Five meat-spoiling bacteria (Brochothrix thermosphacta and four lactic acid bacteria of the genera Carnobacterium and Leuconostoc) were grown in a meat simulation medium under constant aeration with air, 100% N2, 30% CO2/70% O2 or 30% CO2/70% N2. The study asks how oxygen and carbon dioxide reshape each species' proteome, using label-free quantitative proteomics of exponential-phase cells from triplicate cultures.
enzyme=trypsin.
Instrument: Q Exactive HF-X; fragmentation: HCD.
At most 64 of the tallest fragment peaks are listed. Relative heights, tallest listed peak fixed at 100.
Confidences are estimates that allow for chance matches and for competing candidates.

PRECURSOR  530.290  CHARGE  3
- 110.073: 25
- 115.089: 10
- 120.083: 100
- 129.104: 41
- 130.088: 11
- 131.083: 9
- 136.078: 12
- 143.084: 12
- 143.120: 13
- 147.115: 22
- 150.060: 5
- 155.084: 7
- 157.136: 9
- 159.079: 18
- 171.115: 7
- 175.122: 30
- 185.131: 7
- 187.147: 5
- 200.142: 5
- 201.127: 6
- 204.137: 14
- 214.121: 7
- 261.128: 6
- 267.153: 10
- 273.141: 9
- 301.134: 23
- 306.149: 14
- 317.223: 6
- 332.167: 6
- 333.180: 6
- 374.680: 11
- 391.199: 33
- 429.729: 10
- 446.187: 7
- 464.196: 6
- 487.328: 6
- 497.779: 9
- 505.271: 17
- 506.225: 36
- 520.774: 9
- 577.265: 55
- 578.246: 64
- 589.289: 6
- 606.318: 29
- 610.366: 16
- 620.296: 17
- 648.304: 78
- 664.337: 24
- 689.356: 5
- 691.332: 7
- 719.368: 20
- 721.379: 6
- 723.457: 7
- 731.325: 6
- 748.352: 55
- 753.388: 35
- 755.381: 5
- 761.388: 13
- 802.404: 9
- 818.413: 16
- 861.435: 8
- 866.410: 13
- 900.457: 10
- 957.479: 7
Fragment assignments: 147.115: y1 | 333.180: y3 | 505.271: y5 | 620.296: y6 | 719.368: y7 | 866.410: y8 | 200.142: b2 | 610.366: b6 | 723.457: b7 | 129.104: y1-H2O | 130.088: y1-NH3 | 802.404: y8-CH4SO
Top hit: AKEPLAIM[Oxidation]VDATGEK (strong)
PTMs: oxidation on M8
Matched intensity: 17%
Bond coverage: 8 of 14
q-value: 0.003